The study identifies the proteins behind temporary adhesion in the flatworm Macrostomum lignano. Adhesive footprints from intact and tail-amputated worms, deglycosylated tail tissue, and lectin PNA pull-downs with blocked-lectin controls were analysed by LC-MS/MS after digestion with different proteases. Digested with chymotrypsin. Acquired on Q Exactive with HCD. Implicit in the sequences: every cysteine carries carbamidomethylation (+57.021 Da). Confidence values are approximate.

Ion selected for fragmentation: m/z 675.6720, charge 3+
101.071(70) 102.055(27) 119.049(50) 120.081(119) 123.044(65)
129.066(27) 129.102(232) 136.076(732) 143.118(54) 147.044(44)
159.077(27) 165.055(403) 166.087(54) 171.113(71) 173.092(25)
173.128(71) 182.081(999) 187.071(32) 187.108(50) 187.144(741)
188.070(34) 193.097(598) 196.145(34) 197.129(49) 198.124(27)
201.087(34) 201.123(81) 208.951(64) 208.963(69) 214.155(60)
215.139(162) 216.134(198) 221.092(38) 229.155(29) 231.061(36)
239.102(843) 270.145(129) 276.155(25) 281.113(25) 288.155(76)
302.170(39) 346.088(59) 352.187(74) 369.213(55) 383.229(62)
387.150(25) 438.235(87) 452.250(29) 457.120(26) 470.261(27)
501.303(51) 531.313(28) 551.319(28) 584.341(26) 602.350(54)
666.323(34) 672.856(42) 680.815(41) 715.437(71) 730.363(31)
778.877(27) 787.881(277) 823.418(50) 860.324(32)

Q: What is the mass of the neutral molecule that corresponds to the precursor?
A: Neutral mass: 2023.994 Da; formula: (m/z − 1.00728) × 3.

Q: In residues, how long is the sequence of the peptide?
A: It contains 19 residues.

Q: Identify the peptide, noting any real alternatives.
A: TISKTAIKDAAEDDDVIGY - secure, 99%

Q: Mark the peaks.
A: imm E at 102.055, imm Y at 136.076, int IG-CO at 143.118, int DA-CO at 159.077, int IG at 171.113, int TA at 173.092, int IS-CO at 173.128, y1 at 182.081, int DA at 187.071, a2 at 187.144, b2-H2O at 197.129, int SK-H2O at 198.124, int AE at 201.087, int IS at 201.123, b2 at 215.139, int SK at 216.134, y2-H2O at 221.092, int DD at 231.061, y2 at 239.102, b3 at 302.170, int DDD at 346.088, y3 at 352.187, int DAAE at 387.150, b5 at 531.313, b6-H2O at 584.341, b6 at 602.350, b13++ at 672.856, b7 at 715.437, b14++ at 730.363, b15-H2O++ at 778.877, b15++ at 787.881

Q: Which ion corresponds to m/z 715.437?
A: The peak at m/z 715.437 belongs to b7, i.e. the first 7 residues (TISKTAI), charge 1+.